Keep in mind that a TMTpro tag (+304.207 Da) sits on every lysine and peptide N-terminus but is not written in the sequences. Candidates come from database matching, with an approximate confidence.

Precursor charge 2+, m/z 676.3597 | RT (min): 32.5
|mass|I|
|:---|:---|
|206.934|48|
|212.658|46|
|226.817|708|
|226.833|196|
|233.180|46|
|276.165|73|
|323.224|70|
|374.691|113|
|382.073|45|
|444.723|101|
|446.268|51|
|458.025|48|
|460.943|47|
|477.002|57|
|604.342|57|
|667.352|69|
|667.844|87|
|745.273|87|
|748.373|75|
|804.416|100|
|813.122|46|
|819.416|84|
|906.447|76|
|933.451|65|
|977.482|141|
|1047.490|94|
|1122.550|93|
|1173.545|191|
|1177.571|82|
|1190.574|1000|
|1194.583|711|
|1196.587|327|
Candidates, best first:
#1 NEEAASAVTR (99%)
Mods: only the fixed ones; Molecular formula: C49[13C]7H95N15[15N]2O21; Calculated monoisotopic mass: 1350.7064 Da; Precursor mass error: -1.1 ppm; Matched intensity: 17%; Protein: Branched-chain amino acid ABC transporter, amino acid-binding protein (Bd3385, Q6MHZ9); Taxon: Bdellovibrio bacteriovorus; Observed mass: 1350.705 Da; Stretches of unproven order: E3-A4, T9-R10
Peak identities:
y2: 276.17
y4: 446.27
y6: 604.34
parent-H2O^2: 667.35
parent-NH3^2: 667.84
b4: 748.37
y8: 804.42
b5: 819.42
b6: 906.45
y9: 933.45
b7: 977.48

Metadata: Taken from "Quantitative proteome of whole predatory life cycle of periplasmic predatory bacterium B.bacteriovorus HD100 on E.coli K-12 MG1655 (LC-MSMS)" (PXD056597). The sample derives from Bdellovibrio bacteriovorus HD100. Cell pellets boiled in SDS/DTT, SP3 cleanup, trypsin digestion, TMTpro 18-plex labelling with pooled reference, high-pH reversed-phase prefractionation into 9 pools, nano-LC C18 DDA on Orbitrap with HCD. Sample details: strain: HD100 and K-12 MG1655; material: cell pellet; genotype: wild type; medium: Ca/HEPES buffer. The peptides result from digestion with trypsin. The peptides were measured on Orbitrap Fusion Lumos.